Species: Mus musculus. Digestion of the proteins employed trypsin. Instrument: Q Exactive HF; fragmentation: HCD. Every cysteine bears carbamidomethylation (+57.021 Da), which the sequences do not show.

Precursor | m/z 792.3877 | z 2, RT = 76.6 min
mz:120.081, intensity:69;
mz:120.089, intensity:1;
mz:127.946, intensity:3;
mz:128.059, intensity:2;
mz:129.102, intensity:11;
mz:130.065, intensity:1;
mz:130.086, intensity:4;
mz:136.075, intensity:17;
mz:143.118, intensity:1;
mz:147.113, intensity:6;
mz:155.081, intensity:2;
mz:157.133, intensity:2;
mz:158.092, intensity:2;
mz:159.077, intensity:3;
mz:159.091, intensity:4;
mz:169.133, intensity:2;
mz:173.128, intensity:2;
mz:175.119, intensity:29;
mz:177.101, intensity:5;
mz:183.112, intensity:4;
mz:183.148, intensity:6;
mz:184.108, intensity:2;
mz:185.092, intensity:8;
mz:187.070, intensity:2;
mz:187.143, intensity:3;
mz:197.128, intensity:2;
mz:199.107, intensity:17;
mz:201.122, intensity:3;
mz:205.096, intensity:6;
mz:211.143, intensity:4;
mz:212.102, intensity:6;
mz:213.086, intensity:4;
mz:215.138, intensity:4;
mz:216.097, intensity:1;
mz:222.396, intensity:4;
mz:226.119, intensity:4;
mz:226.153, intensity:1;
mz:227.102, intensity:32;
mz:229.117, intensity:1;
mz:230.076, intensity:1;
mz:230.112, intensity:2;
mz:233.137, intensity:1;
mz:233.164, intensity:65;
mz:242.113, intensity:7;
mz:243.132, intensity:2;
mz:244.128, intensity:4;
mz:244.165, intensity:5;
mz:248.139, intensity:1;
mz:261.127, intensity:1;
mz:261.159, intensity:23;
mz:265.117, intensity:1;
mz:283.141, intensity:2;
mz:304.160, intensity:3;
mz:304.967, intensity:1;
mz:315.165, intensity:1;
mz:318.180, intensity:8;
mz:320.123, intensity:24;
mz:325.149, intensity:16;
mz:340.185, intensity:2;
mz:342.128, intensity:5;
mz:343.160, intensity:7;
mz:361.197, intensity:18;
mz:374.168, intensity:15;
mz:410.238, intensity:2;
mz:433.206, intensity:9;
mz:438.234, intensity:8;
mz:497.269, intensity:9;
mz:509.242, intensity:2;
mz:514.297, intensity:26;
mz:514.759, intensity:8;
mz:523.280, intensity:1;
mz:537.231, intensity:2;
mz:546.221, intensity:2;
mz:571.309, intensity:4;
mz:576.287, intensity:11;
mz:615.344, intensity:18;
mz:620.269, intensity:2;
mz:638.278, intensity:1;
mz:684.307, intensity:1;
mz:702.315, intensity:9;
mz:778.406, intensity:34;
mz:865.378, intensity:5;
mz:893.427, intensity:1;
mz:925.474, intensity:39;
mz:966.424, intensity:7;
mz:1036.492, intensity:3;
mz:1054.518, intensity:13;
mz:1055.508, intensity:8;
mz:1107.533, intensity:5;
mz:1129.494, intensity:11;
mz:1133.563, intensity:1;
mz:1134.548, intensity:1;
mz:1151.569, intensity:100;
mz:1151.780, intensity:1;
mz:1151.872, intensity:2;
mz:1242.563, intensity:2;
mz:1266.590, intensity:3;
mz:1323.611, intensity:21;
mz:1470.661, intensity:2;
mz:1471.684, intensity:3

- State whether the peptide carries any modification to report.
  Nope.

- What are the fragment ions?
  y1 (175.119) | y2 (304.160) | y4 (514.297) | y5 (615.344) | y6 (778.406) | y7 (925.474) | y8 (1054.518) | y9 (1151.569) | y9++ (576.287) | y10 (1266.590) | y11 (1323.611) | b2 (261.159) | b3 (318.180) | b4 (433.206) | y1-NH3 (158.092) | y4-NH3 (497.269) | y9-H2O (1133.563) | y9-NH3 (1134.548) | a2 (233.164) | internal-FG-CO (177.101) | internal-PL-CO (183.148) | internal-DP-CO (185.092) | internal-TP (199.107) | internal-FG (205.096) | internal-PL (211.143) | internal-DP (213.086) | internal-LE-CO (215.138) | internal-PE (227.102) | internal-LE (243.132) | internal-YT (265.117) | internal-FGD (320.123) | internal-PLE (340.185) | internal-DPE (342.128) | internal-PEF (374.168) | internal-PEFY (537.231) | internal-PEFYT (638.278) | Imm-F (120.081) | Imm-Y (136.075)

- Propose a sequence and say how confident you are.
    IFGDPEFYTPLER 99%

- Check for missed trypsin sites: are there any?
  No, none.

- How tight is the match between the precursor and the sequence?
  Calculated m/z 792.3907 implies an error of -3.7 ppm.

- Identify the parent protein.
  Telomeric repeat-binding factor 1 (Terf1, P70371), residues 187 to 199.